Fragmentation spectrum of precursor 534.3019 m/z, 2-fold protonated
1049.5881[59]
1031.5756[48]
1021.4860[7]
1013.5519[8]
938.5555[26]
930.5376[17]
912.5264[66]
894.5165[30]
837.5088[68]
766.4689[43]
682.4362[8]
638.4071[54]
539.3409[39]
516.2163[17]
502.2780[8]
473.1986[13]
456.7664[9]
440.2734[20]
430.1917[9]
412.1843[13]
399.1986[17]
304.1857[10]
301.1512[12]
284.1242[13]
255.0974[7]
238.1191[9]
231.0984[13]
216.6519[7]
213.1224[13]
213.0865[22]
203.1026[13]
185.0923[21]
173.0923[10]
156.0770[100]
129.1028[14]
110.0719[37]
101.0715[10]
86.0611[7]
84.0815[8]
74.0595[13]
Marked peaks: 74.0595 imm T | 84.0815 imm K-NH3 | 101.0715 imm Q | 110.0719 imm H | 156.0770 y1 | 173.0923 internal-TA | 203.1026 a2 | 213.0865 b2-H2O | 231.0984 b2 | 284.1242 b3-H2O | 301.1512 internal-TAQ | 412.1843 b4-H2O | 430.1917 b4 | 440.2734 y3 | 456.7664 b8++ | 539.3409 y4 | 638.4071 y5 | 766.4689 y6 | 837.5088 y7 | 894.5165 b8-H2O | 912.5264 b8 | 938.5555 y8
Ranked matches:
  ETAQVVRKH, 0.99
Modifications: none
Error: +0.8 ppm
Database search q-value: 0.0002
Protein match: Pericentrin (PCNT, O95613)
Protein positions: 1301-1309
Protein's organism: Homo sapiens

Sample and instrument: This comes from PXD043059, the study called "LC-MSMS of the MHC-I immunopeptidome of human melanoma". Biological source: Homo sapiens. Conditions of this sample: extract: MHC class I immunoprecipitated peptides. Proteolytic digestion was not part of the sample preparation. Instrument: orbitrap.